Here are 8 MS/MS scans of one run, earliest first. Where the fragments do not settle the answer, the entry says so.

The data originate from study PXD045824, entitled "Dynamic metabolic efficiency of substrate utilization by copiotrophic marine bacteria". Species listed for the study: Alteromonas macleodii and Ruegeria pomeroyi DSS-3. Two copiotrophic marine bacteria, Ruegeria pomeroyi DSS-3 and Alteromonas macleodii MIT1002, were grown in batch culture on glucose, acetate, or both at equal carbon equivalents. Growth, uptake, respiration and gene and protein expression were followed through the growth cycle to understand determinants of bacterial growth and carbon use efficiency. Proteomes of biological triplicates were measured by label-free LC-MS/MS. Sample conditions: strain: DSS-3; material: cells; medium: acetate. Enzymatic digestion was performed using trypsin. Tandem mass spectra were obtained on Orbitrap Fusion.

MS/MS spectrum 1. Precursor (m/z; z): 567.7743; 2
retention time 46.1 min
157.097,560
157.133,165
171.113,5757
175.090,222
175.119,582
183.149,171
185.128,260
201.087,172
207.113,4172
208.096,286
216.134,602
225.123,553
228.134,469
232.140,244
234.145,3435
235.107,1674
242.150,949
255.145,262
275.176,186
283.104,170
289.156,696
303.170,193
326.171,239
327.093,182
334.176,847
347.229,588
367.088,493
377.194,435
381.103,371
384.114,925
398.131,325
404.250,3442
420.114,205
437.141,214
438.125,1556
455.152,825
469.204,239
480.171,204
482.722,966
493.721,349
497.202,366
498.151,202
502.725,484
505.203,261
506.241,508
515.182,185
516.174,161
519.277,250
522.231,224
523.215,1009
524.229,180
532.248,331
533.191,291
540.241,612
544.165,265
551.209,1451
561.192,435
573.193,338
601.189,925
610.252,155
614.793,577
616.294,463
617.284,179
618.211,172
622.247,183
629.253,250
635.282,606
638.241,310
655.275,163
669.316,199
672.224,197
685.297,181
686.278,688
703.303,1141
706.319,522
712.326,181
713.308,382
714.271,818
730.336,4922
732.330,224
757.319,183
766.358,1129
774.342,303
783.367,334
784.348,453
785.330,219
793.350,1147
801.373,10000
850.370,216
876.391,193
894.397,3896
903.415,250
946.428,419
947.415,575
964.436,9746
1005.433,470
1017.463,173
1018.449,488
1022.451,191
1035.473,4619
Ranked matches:
* VAYAD[Dehydrated]NDGISK (90%)
Modified residues: dehydration on D5 | Error: -1.1 ppm | Matched intensity: 63% | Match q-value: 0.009 | Precursor neutral mass: 1133.534 Da
Identified fragments: 801.37 = y8, 964.44 = y9, 171.11 = b2, 730.34 = y7, 1035.47 = y10, 207.11 = internal AY-CO, 404.25 = y4, 234.15 = y2, 235.11 = internal AY, 482.72 = y9++, 384.11 = internal D[Dehydrated]NDG, 334.18 = b3, 714.27 = b7-NH3, 216.13 = y2-H2O, 347.23 = y3, 947.42 = y9-NH3, 1018.45 = y10-NH3, 616.29 = y6-NH3, 784.35 = y8-NH3, 946.43 = y9-H2O, 713.31 = y7-NH3, 783.37 = y8-H2O, 398.13 = internal AD[Dehydrated]ND, 519.28 = y5, 327.09 = internal D[Dehydrated]ND, 712.33 = y7-H2O, 1017.46 = y10-H2O, 283.10 = internal AD[Dehydrated]N

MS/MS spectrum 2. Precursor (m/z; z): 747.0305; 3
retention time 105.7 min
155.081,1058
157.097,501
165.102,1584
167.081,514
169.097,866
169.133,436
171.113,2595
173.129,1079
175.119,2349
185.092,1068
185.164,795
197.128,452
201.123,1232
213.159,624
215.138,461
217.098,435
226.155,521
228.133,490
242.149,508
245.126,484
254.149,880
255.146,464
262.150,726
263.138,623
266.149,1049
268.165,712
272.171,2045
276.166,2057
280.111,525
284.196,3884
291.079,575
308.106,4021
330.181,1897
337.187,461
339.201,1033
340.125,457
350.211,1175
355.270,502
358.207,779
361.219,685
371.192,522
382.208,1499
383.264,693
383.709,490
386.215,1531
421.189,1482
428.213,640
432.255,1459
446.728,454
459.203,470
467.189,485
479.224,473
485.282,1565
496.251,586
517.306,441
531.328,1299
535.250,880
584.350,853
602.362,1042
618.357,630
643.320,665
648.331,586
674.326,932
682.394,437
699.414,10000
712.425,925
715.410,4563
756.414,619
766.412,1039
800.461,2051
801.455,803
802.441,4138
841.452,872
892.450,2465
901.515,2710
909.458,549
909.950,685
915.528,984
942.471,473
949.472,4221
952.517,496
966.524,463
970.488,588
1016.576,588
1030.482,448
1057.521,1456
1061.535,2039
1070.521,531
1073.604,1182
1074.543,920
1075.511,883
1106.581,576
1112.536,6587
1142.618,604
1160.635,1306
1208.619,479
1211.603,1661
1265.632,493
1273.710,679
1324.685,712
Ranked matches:
* FC[Carbamidomethyl]LPGVQNGGFC[Carbamidomethyl]TTPAVAVSR isolated at M+1 (95%)
Modified residues: carbamidomethylation on C2 and carbamidomethylation on C12 | Matched intensity: 34% | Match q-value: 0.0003 | Precursor neutral mass: 2238.070 Da (M+1 peak)
Identified fragments: 699.41 = y7, 308.11 = b2, 901.52 = y9, 175.12 = y1, 800.46 = y8, 1061.54 = y10, 382.21 = internal PGVQ, 421.19 = b3, 432.26 = y4, 531.33 = y5, 350.21 = y7++, 602.36 = y6, 339.20 = internal PAVA, 674.33 = b6, 254.15 = internal PGV, 584.35 = y6-H2O, 262.15 = y2, 268.17 = internal LPG, 361.22 = y3, 496.25 = internal PGVQN, 909.46 = y18++, 280.11 = a2, 371.19 = internal TTPA, 242.15 = internal AVA, 1265.63 = y12, 245.13 = y2-NH3, 1208.62 = y11, 1030.48 = b10, 682.39 = y7-NH3

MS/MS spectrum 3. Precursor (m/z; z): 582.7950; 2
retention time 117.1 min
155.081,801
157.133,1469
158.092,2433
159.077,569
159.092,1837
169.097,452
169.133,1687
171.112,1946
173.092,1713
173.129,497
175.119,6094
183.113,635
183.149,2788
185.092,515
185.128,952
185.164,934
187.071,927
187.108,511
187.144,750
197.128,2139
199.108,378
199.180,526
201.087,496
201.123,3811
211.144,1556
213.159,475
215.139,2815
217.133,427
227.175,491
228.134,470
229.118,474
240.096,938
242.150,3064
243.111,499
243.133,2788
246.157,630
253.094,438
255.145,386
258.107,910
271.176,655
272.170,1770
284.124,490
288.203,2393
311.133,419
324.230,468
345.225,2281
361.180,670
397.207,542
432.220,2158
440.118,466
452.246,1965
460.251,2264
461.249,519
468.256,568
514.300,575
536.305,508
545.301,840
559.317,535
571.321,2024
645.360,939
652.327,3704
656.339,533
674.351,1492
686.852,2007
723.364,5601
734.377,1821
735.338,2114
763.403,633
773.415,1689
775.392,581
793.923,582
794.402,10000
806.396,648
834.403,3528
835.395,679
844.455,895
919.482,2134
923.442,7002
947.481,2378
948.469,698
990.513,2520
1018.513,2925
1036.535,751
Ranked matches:
* GALEAAAEVLAAG + a sodium ion in place of a proton (+21.982 Da) (site open) (90%)
Precursor neutral mass: 1163.575 Da
Identified fragments: 794.40 = y9, 923.44 = y10, 723.36 = y8, 652.33 = y7, 834.40 = b9, 242.15 = b3, 1018.51 = b11, 947.48 = b10, 919.48 = a10, 1036.54 = y11, 806.40 = a9

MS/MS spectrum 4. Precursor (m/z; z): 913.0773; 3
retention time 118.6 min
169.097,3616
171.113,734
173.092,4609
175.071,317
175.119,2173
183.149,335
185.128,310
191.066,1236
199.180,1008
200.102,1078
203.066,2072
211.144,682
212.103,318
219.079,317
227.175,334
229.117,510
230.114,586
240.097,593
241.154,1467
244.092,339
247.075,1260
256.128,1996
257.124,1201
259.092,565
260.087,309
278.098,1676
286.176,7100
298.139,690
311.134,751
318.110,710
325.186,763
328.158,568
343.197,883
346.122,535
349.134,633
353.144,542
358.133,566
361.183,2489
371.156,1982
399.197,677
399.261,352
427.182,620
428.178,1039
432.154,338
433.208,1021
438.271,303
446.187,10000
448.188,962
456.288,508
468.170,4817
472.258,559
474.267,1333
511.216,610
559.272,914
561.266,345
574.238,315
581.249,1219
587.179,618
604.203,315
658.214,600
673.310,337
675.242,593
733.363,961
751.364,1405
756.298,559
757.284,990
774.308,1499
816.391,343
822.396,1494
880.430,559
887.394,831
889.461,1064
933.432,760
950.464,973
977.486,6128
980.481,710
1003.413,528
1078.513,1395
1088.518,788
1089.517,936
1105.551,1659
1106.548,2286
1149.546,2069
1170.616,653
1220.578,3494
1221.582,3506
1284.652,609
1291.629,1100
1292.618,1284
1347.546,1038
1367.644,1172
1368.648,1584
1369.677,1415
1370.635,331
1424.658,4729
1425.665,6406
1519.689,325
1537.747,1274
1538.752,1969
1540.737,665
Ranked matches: unidentified
Precursor neutral mass: 2736.210 Da

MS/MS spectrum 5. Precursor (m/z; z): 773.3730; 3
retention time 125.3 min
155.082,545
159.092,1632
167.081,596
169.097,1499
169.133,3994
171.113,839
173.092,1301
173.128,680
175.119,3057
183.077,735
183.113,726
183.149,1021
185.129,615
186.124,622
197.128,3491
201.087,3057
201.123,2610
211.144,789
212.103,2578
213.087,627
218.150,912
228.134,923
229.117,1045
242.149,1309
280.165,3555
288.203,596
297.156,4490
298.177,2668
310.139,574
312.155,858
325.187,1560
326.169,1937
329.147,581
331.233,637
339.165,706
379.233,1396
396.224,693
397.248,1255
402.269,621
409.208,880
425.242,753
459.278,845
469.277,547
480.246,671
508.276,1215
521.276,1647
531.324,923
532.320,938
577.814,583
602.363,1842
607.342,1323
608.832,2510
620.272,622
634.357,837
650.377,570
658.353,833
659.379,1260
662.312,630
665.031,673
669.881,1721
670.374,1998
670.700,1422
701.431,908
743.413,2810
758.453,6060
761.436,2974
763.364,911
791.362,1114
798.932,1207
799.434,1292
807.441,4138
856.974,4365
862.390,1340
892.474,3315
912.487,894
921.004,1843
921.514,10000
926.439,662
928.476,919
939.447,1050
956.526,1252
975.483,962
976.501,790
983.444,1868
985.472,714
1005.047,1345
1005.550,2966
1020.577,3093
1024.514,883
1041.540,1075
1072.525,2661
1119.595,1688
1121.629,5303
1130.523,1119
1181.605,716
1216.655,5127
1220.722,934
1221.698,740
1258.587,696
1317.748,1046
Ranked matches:
* LGALNPSFAGMGAFGYDDMALAK isolated at M+1 (90%)
Modified residues: none | Matched intensity: 8% | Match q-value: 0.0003 | Precursor neutral mass: 2317.097 Da (M+1 peak)
Identified fragments: 201.12 = y2-NH3, 983.44 = y9, 242.15 = b3, 1130.52 = y10, 928.48 = b10, 218.15 = y2, 763.36 = y7, 171.11 = b2, 1258.59 = y12, 926.44 = y8, 331.23 = y3, 402.27 = y4, 469.28 = b5

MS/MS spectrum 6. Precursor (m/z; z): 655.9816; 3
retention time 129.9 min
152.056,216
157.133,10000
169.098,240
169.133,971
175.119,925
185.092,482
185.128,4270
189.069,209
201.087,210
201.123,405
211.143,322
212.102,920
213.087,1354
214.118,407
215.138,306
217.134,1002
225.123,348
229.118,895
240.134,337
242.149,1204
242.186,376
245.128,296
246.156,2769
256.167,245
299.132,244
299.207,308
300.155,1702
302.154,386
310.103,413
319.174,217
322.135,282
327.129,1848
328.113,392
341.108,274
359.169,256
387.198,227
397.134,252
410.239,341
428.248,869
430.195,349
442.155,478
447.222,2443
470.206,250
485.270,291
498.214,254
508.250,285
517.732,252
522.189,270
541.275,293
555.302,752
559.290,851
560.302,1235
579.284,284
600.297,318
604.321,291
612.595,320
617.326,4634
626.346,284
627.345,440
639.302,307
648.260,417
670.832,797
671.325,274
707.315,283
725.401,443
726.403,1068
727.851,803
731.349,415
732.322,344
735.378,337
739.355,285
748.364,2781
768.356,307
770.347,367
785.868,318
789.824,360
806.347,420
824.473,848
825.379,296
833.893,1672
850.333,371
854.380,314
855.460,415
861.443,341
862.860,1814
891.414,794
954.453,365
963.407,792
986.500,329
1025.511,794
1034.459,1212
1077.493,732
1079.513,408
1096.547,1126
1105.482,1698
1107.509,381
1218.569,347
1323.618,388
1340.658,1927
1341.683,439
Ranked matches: not identified
Precursor neutral mass: 1964.923 Da

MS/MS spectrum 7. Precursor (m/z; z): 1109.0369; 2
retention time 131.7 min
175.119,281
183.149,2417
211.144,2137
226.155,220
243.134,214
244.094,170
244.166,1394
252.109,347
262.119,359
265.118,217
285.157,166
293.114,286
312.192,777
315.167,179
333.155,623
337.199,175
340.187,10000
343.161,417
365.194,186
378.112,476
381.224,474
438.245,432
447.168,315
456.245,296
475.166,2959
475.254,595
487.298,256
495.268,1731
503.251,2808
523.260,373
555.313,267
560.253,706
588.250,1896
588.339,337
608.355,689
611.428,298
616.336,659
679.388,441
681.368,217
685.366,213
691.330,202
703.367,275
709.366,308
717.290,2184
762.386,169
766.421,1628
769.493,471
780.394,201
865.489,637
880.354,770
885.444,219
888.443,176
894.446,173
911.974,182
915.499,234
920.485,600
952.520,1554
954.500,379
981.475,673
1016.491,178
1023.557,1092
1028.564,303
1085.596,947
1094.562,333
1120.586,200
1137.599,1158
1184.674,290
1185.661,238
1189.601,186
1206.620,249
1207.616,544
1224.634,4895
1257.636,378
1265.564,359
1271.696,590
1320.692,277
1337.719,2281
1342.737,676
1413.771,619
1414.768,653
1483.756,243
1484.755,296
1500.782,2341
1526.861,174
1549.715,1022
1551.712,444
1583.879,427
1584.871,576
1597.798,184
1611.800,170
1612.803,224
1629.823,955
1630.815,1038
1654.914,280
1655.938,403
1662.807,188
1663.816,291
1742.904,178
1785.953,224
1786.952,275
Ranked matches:
* C[Pyro-carbamidomethyl]AYPLEYISNASVSALGGHPK (70%)
Precursor neutral mass: 2216.059 Da
Identified fragments: 340.19 = internal PLE, 1224.63 = y13, 475.17 = b4, 503.25 = internal YPLE, 183.15 = internal PL-CO, 1500.78 = y15, 1337.72 = y14, 717.29 = b6, 211.14 = internal PL, 588.25 = b5, 495.27 = y5, 766.42 = y8, 952.52 = y10, 244.17 = y2, 1137.60 = y12, 1023.56 = y11, 1630.82 = y16 M+1, 1629.82 = y16, 880.35 = b7, 560.25 = a5, 608.36 = y6, 616.34 = internal PLEYI, 865.49 = y9, 920.49 = y18++, 1207.62 = y13-NH3, 378.11 = b3, 381.22 = y3, 679.39 = y7, 438.25 = y4, 1265.56 = b11, 252.11 = internal GGH, 447.17 = a4, 1484.76 = y15-NH3 M+1, 293.11 = internal EY, 1320.69 = y14-NH3, 703.37 = internal PLEYIS, 1206.62 = y13-H2O, 1483.76 = y15-NH3, 1612.80 = y16-NH3, 226.16 = y2-H2O, 265.12 = internal EY-CO, 243.13 = internal LE, 1120.59 = y12-NH3, 365.19 = internal LGGH, 911.97 = y18-NH3++, 315.17 = internal ISN, 1742.90 = y17, 1611.80 = y16-H2O

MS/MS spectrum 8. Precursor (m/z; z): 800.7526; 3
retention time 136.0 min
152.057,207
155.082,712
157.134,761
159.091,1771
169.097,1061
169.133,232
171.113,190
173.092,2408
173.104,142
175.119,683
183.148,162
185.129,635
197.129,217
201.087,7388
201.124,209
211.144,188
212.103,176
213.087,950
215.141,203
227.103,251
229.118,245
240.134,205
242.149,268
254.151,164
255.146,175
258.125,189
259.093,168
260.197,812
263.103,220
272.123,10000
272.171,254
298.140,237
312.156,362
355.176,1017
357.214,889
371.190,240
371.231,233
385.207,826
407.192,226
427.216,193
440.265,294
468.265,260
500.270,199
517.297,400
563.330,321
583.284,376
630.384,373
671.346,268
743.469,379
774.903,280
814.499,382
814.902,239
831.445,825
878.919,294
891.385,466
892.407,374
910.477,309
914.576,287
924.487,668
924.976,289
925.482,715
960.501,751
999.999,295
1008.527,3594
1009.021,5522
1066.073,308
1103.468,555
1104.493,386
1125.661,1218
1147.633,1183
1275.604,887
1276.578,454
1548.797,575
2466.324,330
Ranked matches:
* AEALPAWLDSAQPDVALLQEIK with a sodium ion in place of a proton (+21.982 Da); the site is not settled (90%)
Precursor neutral mass: 2399.236 Da
Identified fragments: 272.12 = b3, 201.09 = b2, 1009.02 = y18++ M+1, 1008.53 = y18++, 173.09 = a2, 159.09 = immonium W, 1125.66 = y10, 169.10 = internal PA, 355.18 = internal PAW, 213.09 = internal PD, 357.21 = a4, 1275.60 = b12, 385.21 = b4, 831.45 = y15++, 260.20 = y2, 157.13 = internal AL-CO, 924.49 = y16++, 185.13 = internal AL, 1548.80 = y14, 517.30 = y4, 814.50 = y7, 743.47 = y6, 630.38 = y5, 312.16 = internal PDV, 563.33 = y10++, 1000.00 = y18-NH3++, 774.90 = y14++, 242.15 = internal LQ, 468.27 = internal LPAW, 371.23 = y3-H2O, 500.27 = y4-NH3, 171.11 = internal VA, 258.13 = internal AW, 211.14 = internal LP, 183.15 = internal LP-CO